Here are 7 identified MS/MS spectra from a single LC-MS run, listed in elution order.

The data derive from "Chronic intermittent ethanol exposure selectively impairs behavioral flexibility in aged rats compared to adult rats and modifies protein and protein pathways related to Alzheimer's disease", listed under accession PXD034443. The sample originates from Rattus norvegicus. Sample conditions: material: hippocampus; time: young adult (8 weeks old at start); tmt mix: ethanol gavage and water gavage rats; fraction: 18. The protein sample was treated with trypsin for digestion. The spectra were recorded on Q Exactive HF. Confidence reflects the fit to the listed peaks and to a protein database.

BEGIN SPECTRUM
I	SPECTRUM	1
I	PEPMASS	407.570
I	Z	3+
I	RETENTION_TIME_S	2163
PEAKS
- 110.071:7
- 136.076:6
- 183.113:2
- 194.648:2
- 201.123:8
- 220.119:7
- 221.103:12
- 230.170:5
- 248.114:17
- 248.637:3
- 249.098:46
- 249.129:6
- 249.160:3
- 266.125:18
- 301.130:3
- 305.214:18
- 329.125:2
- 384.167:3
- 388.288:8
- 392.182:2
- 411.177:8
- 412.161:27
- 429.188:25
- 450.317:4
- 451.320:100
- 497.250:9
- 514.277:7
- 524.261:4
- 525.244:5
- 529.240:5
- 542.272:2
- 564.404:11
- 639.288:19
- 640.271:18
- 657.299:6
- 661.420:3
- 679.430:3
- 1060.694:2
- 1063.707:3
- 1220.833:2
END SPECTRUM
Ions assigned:
mz,ion
451.32,y1 +K(tmtpro)
564.40,y2 +L
679.43,y3 +D
266.13,b2 +QH
429.19,b3 +Y
542.27,b4 +I
657.30,b5 +D
661.42,y3-H2O
248.11,b2-H2O
249.10,b2-NH3
411.18,b3-H2O
412.16,b3-NH3
524.26,b4-H2O
525.24,b4-NH3
639.29,b5-H2O
640.27,b5-NH3
514.28,a4
301.13,int. HY
392.18,int. YID
529.24,int. HYID
110.07,imm H
136.08,imm Y
305.21,intact tag
Top candidate: QHYIDLK(tmtpro), probability 99%
PTMs: a TMTpro tag on K7
Intensity explained: 82%
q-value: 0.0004

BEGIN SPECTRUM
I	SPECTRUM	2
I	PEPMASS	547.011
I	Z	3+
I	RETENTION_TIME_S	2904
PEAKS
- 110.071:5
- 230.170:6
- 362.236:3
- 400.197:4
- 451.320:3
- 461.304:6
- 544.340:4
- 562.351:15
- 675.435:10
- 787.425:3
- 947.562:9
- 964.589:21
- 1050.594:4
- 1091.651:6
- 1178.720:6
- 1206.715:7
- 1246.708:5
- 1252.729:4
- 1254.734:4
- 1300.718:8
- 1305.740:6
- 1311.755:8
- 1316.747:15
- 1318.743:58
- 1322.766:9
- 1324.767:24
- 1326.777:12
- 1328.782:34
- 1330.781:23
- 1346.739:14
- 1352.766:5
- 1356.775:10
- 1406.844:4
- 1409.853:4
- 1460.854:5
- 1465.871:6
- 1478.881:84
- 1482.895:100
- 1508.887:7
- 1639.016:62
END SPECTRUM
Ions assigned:
mz,ion
451.32,y1 +K(tmtpro)
964.59,y5
1178.72,y7 +TI
362.24,b1 +(tmtpro)-G
461.30,b2 +V
562.35,b3 +T
675.44,b4 +I
1091.65,b7 +PYR
947.56,y5-NH3
544.34,b3-H2O
1639.02,p
Top candidate: (tmtpro)-GVTIPYRPK(tmtpro), probability 90%
PTMs: a TMTpro tag on the N-terminus and a TMTpro tag on K9
Intensity explained: 23%
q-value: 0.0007

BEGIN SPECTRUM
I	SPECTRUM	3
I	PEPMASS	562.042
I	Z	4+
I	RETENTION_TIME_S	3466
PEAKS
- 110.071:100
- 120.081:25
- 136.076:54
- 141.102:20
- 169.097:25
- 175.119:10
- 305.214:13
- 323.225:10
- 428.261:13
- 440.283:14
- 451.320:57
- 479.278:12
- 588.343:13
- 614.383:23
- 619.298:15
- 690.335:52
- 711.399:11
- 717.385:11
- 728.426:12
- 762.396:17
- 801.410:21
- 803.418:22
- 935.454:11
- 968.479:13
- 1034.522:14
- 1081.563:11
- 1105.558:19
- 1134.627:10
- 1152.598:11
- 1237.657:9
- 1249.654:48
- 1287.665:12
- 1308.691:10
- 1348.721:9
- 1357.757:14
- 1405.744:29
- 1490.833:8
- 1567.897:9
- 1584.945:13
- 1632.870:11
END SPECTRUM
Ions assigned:
mz,ion
175.12,y1 +R
619.30,y5
690.34,y6 +A
803.42,y7 +I
479.28,b2 +(tmtpro)-SS
717.39,b4 +HT
935.45,b5 +W(diox)
1034.52,b6 +V
1105.56,b7 +A
1287.67,b9-H2O
588.34,a3
110.07,imm H
305.21,intact tag
Top candidate: (tmtpro)-SSHTW(diox)VALSHIAGLC(cam)NR, probability 90%
PTMs: a TMTpro tag on the N-terminus, dioxidation on W5 and carbamidomethylation on C15
Intensity explained: 38%
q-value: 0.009

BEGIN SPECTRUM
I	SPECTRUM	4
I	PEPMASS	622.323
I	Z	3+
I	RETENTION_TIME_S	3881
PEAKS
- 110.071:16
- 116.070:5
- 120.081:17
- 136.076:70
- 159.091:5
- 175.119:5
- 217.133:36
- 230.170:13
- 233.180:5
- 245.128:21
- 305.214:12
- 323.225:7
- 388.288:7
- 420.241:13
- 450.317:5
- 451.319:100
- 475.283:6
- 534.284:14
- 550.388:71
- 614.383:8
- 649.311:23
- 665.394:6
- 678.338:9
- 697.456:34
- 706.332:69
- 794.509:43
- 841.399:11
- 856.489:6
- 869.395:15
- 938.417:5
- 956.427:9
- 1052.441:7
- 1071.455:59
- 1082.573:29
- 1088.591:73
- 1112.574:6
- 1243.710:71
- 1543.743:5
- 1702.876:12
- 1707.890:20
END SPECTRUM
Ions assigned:
mz,ion
451.32,y1 +K(tmtpro)
550.39,y2 +V
697.46,y3 +F
794.51,y4 +P
420.24,b1 +(tmtpro)-D
534.28,b2 +N
649.31,b3 +N(deam)
706.33,b4 +G
869.40,b5 +Y
956.43,b6 +S
1071.46,b7 +D
938.42,b6-H2O
678.34,a4
841.40,a5
217.13,int. PF-CO
245.13,int. PF
120.08,imm F
136.08,imm Y
305.21,intact tag
Top candidate: (tmtpro)-DNN(deam)GYSDPFVK(tmtpro), probability 99%
PTMs: a TMTpro tag on the N-terminus, deamidation on N3 and a TMTpro tag on K11
Intensity explained: 67%
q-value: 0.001

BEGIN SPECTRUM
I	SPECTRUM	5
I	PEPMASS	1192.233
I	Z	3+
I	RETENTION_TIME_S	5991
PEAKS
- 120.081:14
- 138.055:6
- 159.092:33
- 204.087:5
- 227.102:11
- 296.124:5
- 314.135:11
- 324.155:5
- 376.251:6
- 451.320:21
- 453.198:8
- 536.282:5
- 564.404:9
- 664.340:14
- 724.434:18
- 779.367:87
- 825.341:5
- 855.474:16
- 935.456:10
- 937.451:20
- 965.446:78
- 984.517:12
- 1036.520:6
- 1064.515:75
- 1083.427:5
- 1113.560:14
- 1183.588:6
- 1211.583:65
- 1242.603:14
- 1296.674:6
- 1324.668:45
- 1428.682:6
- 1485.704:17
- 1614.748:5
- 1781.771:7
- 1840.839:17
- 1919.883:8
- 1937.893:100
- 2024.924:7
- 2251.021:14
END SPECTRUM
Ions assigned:
mz,ion
451.32,y1 +K(tmtpro)
564.40,y2 +L
724.43,y3 +C(cam)
855.47,y4 +M
984.52,y5 +E
1113.56,y6 +E
1242.60,y7 +E
1428.68,y8 +W
1485.70,y9 +G
1614.75,y10 +E
1840.84,y12 +PE
1937.89,y13 +P
2024.92,y14 +S
2251.02,y16 +PE
376.25,b1 +(tmtpro)-A
536.28,b2 +C(cam)
664.34,b4 +GA
779.37,b5 +D
965.45,b6 +W
1064.52,b7 +V
1211.58,b8 +F
1324.67,b9 +L
1919.88,y13-H2O
937.45,a6
1036.52,a7
1183.59,a8
1296.67,a9
227.10,int. PE
296.12,int. PES-H2O
314.14,int. PES
324.16,int. PPE
453.20,int. PPEE
120.08,imm F
159.09,imm W
Top candidate: (tmtpro)-AC(cam)GADWVFLPESPPEEGWEEEMC(cam)LK(tmtpro), probability 99%
PTMs: a TMTpro tag on the N-terminus, carbamidomethylation on C2, carbamidomethylation on C23 and a TMTpro tag on K25
Intensity explained: 95%
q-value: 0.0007
Termini: one end was not made by the enzyme

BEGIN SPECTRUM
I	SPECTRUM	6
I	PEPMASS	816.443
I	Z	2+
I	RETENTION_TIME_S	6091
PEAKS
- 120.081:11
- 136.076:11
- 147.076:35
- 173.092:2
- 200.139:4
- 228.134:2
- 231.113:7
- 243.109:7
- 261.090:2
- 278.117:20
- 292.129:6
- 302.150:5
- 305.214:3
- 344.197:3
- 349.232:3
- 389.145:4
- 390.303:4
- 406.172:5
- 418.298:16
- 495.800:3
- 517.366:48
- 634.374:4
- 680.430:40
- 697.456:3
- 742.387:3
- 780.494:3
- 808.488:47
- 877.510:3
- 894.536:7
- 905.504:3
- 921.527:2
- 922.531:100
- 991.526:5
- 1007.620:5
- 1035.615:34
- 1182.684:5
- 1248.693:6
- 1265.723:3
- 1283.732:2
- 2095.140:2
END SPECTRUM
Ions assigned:
mz,ion
147.08,y1 +Q
278.12,y2 +M
418.30,b1 +(tmtpro)-L
517.37,b2 +V
680.43,b3 +Y
808.49,b4 +Q
922.53,b5 +N
1035.62,b6 +I
1182.68,b7 +F
1283.73,b8 +T
261.09,y2-NH3
905.50,b5-NH3
1265.72,b8-H2O
390.30,a1
780.49,a4
894.54,a5
1007.62,a6
173.09,int. TA
200.14,int. NI-CO
228.13,int. NI
243.11,int. QN
292.13,int. YQ
406.17,int. YQN
120.08,imm F
136.08,imm Y
305.21,intact tag
Top candidate: (tmtpro)-LVYQNIFTAMQ, probability 99%
PTMs: a TMTpro tag on the N-terminus
Intensity explained: 89%
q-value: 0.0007
Termini: one end was not made by the enzyme

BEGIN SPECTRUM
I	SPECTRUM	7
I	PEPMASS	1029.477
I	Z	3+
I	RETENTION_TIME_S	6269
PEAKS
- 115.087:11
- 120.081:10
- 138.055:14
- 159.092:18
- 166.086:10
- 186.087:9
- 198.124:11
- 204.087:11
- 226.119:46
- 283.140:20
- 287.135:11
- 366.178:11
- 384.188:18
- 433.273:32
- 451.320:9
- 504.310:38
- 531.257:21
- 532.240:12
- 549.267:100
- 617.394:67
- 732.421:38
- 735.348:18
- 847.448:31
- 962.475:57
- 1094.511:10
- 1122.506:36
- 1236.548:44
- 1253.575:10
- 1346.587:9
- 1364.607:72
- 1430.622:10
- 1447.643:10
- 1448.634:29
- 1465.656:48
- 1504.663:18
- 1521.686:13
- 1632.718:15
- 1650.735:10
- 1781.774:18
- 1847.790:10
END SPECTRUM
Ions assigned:
mz,ion
166.09,y1 +F
549.27,y5
735.35,y6 +W
433.27,b1 +(tmtpro)-Q
504.31,b2 +A
617.39,b3 +I
732.42,b4 +D
847.45,b5 +D
962.48,b6 +D
1122.51,b7 +C(cam)
1236.55,b8 +N
1364.61,b9 +Q
1465.66,b10 +T
1650.74,b12 +GQ
1781.77,b13 +M
531.26,y5-H2O
532.24,y5-NH3
1346.59,b9-H2O
1447.64,b10-H2O
1448.63,b10-NH3
1504.66,b11-H2O
1632.72,b12-H2O
1094.51,a7
186.09,int. GQ
198.12,int. PQ-CO
226.12,int. PQ
283.14,int. PQG
287.14,int. QTG
384.19,int. PQGT
120.08,imm F
159.09,imm W
Top candidate: (tmtpro)-QAIDDDC(cam)NQTGQMTAGLLDWPQGTF, probability 99%
PTMs: a TMTpro tag on the N-terminus and carbamidomethylation on C7
Intensity explained: 90%
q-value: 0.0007
Termini: one end was not made by the enzyme